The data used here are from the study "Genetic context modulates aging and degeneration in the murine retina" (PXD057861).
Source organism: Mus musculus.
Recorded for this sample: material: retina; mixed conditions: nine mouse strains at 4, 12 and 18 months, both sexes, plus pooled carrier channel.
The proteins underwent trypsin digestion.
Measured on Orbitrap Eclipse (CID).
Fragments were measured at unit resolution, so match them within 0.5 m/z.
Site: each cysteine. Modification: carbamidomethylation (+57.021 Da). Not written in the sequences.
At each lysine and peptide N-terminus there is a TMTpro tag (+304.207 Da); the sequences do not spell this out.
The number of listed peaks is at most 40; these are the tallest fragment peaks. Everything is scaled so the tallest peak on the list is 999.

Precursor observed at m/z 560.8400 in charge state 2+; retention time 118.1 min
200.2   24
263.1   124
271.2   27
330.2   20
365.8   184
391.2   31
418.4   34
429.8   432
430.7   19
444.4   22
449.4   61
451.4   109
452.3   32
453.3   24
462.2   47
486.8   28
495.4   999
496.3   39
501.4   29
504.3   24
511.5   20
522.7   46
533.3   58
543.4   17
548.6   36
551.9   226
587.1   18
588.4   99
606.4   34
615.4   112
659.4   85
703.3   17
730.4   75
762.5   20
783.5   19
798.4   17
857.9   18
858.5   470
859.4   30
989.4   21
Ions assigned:
y2 263.1
y3 391.2
y4 462.2
y5 533.3
b1 418.4
b3 588.4
b4 659.4
b5 730.4
b6 858.5
b7 989.4
p-H2O^2 551.9
b6 isotope 859.4
Top candidate: IGIAAQML [99%]
PTMs: only the fixed ones
Chemical formula: C44[13C]7H90N10[15N]2O13S
Matched intensity: 35%
Bond coverage: 6 of 7
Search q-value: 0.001
Species: Mus musculus
Specificity: one end was not made by the enzyme